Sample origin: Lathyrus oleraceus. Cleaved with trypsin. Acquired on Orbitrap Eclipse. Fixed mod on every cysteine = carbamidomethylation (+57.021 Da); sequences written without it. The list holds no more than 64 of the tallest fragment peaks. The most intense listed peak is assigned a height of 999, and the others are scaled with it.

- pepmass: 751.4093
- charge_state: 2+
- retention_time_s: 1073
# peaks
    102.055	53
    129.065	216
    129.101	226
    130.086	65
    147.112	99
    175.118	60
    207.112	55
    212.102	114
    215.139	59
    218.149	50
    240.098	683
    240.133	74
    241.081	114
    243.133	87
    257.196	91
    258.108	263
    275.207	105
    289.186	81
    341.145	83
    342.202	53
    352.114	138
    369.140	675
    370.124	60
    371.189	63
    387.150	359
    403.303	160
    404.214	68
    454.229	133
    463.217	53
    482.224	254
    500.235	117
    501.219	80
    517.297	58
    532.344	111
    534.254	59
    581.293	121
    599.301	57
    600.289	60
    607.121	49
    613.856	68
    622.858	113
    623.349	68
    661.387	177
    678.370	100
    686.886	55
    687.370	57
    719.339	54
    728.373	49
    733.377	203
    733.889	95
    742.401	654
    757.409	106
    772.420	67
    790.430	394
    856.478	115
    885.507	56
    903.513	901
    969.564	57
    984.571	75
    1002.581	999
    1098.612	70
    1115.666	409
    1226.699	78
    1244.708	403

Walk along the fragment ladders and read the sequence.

The precursor, m/z 751.4093 with charge state 2+, has neutral mass 1500.804 Da.

The y ladder begins at 19.018 (water plus a proton) and is read from the C-terminus:
y1 147.112: +128.094 = K
y2 275.207: +128.095 = K
y3 403.303: +128.096 = K
y4 532.344: +129.041 = E
y5 661.387: +129.043 = E
y6 790.430: +129.043 = E
y7 903.513: +113.083 = L/I
y8 1002.581: +99.068 = V
y9 1115.666: +113.085 = L/I
y10 1244.708: +129.042 = E
What is left from the last y ion to MH+: 257.10 = a gap that may be A + W, or C(+57.02) + P, or E + Q (this step gives no order)

Start at 1.007 (a proton) and follow the b series from the N-terminus:
b2 258.108: +257.101 = a gap that may be A + W, or C(+57.02) + P, or E + Q (this step gives no order)
b3 387.150: +129.042 = E
b4 500.235: +113.085 = L/I
b5 599.301: +99.066 = V

That gives [gap 257.101]ELVLEEEKKK; these steps do not settle the rest. L is written for L/I.

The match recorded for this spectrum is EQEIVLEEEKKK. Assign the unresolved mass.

The gap of 257.101 is EQ, calculated 257.101.
Peptide mass: 1500.804 Da (calculated).

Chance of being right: 0.99
Matched peaks: y1 (147.112), y2 (275.207), y3 (403.303), y4 (532.344), y5 (661.387), y6 (790.430), y7 (903.513), y8 (1002.581), y9 (1115.666), y10 (1244.708), y10++ (622.858), y11++ (686.886), b2 (258.108), b3 (387.150), b4 (500.235), b5 (599.301), y1-H2O (129.101), y1-NH3 (130.086), y2-H2O (257.196), y6-H2O (772.420), y7-H2O (885.507), y8-H2O (984.571), y10-H2O (1226.699), y10-H2O++ (613.856), y11-NH3++ (678.370), b2-H2O (240.098), b2-NH3 (241.081), b3-H2O (369.140), b3-NH3 (370.124), b4-H2O (482.224), b5-H2O (581.293), a1 (102.055), precursor-H2O++ (742.401), int EI-CO (215.139), int EI (243.133), int EIV (342.202), int QEI (371.189), int LEEE (501.219)